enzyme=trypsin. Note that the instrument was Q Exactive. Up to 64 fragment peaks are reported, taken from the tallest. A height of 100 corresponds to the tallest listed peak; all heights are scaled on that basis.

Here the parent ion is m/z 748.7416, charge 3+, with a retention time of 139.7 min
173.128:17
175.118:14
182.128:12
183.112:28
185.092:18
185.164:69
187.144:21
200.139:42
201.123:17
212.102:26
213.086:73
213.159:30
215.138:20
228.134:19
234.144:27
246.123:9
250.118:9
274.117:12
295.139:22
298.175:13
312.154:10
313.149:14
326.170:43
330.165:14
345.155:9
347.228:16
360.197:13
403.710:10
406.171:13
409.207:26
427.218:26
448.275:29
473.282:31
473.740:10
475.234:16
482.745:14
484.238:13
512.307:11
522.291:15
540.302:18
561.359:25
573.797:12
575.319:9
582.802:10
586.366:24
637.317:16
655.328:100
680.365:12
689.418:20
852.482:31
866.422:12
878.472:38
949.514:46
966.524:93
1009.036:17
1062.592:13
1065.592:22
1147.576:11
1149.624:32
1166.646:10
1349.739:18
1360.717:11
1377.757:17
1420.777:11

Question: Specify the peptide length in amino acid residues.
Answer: Length: 21 residues.

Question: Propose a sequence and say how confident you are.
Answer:
#1 QVTITGSHASISLAEYLINAR | highly likely

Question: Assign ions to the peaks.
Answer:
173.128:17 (none)
175.118:14 (y1)
182.128:12 (none)
183.112:28 (none)
185.092:18 (none)
185.164:69 (none)
187.144:21 (none)
200.139:42 (a2)
201.123:17 (none)
212.102:26 (none)
213.086:73 (none)
213.159:30 (none)
215.138:20 (none)
228.134:19 (b2)
234.144:27 (none)
246.123:9 (none)
250.118:9 (none)
274.117:12 (none)
295.139:22 (none)
298.175:13 (none)
312.154:10 (b3-NH3)
313.149:14 (none)
326.170:43 (none)
330.165:14 (none)
345.155:9 (none)
347.228:16 (none)
360.197:13 (y3)
403.710:10 (b8-H2O 2+)
406.171:13 (none)
409.207:26 (none)
427.218:26 (none)
448.275:29 (none)
473.282:31 (y4)
473.740:10 (none)
475.234:16 (none)
482.745:14 (b10-H2O 2+)
484.238:13 (none)
512.307:11 (none)
522.291:15 (none)
540.302:18 (none)
561.359:25 (none)
573.797:12 (none)
575.319:9 (y10 2+)
582.802:10 (b12-H2O 2+)
586.366:24 (y5)
637.317:16 (none)
655.328:100 (none)
680.365:12 (none)
689.418:20 (none)
852.482:31 (none)
866.422:12 (none)
878.472:38 (y7)
949.514:46 (y8)
966.524:93 (none)
1009.036:17 (y19 2+)
1062.592:13 (y9)
1065.592:22 (none)
1147.576:11 (none)
1149.624:32 (y10)
1166.646:10 (none)
1349.739:18 (y12)
1360.717:11 (none)
1377.757:17 (none)
1420.777:11 (y13)